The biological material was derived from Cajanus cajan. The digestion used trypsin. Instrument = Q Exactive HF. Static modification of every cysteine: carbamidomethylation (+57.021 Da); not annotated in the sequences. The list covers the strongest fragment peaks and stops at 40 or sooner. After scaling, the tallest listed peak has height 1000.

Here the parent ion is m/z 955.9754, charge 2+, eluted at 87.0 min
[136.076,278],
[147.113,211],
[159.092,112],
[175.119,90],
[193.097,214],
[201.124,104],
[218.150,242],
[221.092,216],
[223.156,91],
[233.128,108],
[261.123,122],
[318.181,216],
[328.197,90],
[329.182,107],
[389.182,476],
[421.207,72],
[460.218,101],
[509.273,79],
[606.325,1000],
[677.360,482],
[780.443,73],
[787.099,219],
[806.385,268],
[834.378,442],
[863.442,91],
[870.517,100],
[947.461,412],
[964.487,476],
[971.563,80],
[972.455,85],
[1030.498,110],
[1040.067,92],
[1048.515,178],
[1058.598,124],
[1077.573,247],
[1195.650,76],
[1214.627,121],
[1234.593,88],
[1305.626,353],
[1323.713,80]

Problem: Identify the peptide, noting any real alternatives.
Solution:
1. GYLSFEHITWAPYQAK (almost certain)

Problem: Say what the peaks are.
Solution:
  147.113 y1 +K
  218.150 y2 +A
  509.273 y4 +YQ
  606.325 y5 +P
  677.360 y6 +A
  863.442 y7 +W
  964.487 y8 +T
  1077.573 y9 +I
  1214.627 y10 +H
  221.092 b2 +GY
  421.207 b4 +LS
  834.378 b7 +FEH
  947.461 b8 +I
  1048.515 b9 +T
  1234.593 b10 +W
  1305.626 b11 +A
  201.124 y2-NH3
  328.197 y3-H2O
  329.182 y3-NH3
  1030.498 b9-H2O
  193.097 a2
  806.385 a7
  233.128 int PY-CO
  261.123 int PY
  389.182 int PYQ
  460.218 int APYQ
  136.076 Y immonium
  159.092 W immonium

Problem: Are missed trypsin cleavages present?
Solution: No.

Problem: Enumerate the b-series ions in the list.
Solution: b2, b4, b7, b8, b9, b10 and b11.

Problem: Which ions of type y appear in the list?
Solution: y1, y2, y4, y5, y6, y7, y8, y9 and y10.